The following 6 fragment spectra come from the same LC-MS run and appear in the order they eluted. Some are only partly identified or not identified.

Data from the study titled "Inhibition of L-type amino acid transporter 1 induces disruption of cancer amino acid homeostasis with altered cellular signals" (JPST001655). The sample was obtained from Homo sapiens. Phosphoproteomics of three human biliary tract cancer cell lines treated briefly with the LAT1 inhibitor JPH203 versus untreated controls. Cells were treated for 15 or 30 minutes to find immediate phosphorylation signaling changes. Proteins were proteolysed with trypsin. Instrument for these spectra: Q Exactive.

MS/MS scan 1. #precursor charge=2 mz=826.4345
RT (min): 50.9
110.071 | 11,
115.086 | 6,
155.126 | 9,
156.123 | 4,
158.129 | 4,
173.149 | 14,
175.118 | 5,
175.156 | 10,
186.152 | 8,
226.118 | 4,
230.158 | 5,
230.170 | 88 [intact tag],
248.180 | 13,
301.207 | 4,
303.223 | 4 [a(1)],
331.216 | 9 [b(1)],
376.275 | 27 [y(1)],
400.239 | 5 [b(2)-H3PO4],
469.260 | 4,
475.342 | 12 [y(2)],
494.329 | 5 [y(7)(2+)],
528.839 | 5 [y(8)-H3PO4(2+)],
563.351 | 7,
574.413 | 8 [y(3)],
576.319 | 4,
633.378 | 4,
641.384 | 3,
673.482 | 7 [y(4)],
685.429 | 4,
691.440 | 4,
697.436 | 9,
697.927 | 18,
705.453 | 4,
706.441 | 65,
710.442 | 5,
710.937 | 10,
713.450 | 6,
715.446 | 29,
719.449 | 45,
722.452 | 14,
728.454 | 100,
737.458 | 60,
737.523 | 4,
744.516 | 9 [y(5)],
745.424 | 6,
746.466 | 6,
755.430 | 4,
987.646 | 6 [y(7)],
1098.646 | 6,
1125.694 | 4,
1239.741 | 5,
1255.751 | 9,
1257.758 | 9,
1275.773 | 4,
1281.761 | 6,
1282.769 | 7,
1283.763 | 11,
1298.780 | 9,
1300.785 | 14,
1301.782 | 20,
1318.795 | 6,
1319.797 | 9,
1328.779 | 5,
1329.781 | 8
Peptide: [+229.1629]-TS[+79.9663]S[+79.9663]SRAVVVK[+229.1629], good, 85%
Mods: a TMT 6/10/11-plex tag on the N-terminus, phosphorylation on S2, phosphorylation on S3 and a TMT 6/10/11-plex tag on K10 | Cleavages seen: 7 of 9 | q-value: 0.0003

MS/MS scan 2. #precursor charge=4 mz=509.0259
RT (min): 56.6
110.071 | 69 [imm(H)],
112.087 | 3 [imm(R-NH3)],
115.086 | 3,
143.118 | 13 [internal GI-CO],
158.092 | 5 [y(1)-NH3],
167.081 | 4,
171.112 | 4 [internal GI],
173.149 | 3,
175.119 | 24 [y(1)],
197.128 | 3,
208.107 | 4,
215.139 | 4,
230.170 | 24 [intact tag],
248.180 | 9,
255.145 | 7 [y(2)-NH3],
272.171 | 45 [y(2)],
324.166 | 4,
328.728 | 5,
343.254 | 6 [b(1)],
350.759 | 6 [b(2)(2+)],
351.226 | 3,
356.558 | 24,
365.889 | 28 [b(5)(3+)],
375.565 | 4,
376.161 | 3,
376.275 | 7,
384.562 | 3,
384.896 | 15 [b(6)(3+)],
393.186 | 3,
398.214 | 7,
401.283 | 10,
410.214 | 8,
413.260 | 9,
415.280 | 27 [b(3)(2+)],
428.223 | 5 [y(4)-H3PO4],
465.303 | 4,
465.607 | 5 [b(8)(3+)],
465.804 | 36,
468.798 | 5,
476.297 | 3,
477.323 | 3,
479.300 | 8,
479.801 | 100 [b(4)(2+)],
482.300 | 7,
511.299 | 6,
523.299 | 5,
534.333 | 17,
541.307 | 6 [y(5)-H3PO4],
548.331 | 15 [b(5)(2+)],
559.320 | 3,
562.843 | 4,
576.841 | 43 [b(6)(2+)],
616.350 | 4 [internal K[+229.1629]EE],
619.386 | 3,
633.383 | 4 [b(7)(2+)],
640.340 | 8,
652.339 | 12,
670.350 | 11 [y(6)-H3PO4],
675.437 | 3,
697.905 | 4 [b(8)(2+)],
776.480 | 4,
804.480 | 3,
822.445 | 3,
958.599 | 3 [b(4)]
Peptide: [+229.1629]-LK[+229.1629]EEHGIELSS[+79.9663]PR, good, 90%; alternatively [+229.1629]-LK[+229.1629]EEHGIELS[+79.9663]SPR, speculative, 5%
Too few site-determining ions to place the modification firmly.
Mods: a TMT 6/10/11-plex tag on the N-terminus, a TMT 6/10/11-plex tag on K2 and phosphorylation on S11 | Cleavages seen: 10 of 12

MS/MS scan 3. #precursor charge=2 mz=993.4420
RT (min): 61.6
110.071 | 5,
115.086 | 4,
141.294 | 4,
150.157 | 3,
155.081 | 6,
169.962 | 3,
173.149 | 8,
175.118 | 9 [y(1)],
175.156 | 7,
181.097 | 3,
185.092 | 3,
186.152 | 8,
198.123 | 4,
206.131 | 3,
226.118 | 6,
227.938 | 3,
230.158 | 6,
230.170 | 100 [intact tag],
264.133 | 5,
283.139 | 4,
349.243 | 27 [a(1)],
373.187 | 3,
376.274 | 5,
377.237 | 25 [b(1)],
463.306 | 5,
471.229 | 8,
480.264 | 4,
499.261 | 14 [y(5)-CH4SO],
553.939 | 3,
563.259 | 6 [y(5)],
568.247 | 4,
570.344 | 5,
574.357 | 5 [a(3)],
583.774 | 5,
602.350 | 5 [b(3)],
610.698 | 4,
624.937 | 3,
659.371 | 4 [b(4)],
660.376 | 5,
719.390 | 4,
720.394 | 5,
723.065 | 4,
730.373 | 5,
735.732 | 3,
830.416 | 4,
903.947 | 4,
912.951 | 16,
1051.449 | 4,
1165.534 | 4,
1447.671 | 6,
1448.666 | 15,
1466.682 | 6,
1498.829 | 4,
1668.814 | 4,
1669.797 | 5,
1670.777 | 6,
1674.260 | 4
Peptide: [+229.1629]-FPQGPPSQMGS[+79.9663]PM[+15.9949]GSR, fair, 70%; alternatively [+229.1629]-FPQGPPS[+79.9663]QMGSPM[+15.9949]GSR, speculative, 15%
Too few site-determining ions to place the modification firmly.

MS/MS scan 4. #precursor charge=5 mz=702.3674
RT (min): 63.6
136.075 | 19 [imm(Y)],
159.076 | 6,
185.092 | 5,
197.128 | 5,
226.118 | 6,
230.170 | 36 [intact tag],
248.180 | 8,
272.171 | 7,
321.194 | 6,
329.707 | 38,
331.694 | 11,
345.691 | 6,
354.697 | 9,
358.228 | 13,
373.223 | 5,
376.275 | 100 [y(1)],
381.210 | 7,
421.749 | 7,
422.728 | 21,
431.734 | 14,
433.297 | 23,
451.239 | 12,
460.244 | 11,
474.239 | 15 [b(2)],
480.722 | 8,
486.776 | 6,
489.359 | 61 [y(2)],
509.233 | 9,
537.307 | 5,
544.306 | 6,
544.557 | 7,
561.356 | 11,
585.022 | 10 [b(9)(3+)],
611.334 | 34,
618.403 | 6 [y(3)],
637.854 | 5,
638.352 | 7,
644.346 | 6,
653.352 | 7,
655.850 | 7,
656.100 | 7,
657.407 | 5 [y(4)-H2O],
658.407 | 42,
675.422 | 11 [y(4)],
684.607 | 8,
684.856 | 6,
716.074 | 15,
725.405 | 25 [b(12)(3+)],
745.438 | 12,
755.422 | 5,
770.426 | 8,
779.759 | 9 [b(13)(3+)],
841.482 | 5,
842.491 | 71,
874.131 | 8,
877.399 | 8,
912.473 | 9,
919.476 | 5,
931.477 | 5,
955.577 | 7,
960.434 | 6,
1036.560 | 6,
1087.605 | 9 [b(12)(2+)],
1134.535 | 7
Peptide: [+229.1629]-EDK[+229.1629]PK[+229.1629]PVRDEYEYVS[+79.9663]DDGELK[+229.1629], tentative, 55%; alternatively [+229.1629]-EDK[+229.1629]PK[+229.1629]PVRDEYEY[+79.9663]VSDDGELK[+229.1629], speculative, 30%; alternatively [+229.1629]-EDK[+229.1629]PK[+229.1629]PVRDEY[+79.9663]EYVSDDGELK[+229.1629], speculative, 5%
Too few site-determining ions to place the modification firmly.

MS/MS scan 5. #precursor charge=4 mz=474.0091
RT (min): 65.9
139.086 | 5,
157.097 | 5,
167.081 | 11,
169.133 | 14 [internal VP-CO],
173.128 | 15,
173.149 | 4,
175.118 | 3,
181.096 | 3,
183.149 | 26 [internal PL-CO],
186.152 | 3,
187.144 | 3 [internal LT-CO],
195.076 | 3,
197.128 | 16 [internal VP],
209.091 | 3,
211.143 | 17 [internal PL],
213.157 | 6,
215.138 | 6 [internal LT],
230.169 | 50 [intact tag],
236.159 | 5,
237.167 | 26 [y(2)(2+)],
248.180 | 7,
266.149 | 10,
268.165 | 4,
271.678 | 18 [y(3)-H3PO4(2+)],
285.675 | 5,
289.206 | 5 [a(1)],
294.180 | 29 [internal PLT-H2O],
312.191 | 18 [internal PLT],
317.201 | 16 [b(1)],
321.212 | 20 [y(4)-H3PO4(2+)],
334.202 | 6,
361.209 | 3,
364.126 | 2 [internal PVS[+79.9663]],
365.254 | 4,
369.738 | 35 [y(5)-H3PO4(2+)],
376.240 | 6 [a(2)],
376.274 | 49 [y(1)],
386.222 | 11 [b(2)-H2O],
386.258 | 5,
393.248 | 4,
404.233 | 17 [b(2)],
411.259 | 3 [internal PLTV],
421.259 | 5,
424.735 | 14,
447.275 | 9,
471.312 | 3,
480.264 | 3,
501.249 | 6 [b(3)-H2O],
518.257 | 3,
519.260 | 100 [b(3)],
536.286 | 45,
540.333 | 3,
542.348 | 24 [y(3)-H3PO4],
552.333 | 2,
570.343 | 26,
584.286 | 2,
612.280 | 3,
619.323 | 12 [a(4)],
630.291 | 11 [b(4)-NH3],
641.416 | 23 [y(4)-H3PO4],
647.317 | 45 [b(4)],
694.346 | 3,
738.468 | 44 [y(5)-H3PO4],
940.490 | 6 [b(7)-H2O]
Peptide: [+229.1629]-SSDQPLTVPVS[+79.9663]PK[+229.1629], firm, 99%
Mods: a TMT 6/10/11-plex tag on the N-terminus, phosphorylation on S11 and a TMT 6/10/11-plex tag on K13 | Cleavages seen: 6 of 12 | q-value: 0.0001

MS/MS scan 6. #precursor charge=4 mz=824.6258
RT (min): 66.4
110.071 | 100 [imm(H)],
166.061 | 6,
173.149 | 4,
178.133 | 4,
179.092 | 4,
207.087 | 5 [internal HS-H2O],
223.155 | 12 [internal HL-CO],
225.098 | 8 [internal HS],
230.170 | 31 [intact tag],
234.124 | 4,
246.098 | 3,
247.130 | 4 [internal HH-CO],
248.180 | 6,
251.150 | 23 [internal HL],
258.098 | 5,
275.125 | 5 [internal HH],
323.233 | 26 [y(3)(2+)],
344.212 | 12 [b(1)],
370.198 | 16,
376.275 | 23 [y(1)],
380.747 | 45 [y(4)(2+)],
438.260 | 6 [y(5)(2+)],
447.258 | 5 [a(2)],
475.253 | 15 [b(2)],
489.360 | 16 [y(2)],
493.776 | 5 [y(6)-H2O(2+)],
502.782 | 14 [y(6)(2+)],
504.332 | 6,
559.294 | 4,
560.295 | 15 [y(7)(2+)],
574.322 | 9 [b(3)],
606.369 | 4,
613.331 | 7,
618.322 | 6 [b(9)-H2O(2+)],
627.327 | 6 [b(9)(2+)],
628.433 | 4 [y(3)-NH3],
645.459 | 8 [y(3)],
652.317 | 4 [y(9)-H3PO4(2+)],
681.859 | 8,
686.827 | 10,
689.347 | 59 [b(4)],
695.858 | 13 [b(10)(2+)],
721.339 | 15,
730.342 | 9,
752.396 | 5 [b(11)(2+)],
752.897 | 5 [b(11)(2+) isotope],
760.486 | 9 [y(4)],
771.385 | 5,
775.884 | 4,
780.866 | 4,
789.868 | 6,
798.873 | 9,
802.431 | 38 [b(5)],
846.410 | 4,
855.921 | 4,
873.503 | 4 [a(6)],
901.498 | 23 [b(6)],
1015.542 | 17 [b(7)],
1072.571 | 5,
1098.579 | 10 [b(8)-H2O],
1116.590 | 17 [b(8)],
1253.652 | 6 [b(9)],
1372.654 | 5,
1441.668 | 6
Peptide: [+229.1629]-NMVDLVNTHHLHSS[+79.9663]S[+79.9663]DDEDDRLK[+229.1629], tentative, 60%; alternatively [+229.1629]-NMVDLVNTHHLHS[+79.9663]SS[+79.9663]DDEDDRLK[+229.1629], speculative, 30%; alternatively [+229.1629]-NMVDLVNTHHLHS[+79.9663]S[+79.9663]SDDEDDRLK[+229.1629], speculative, 10%
Too few site-determining ions to place the modification firmly.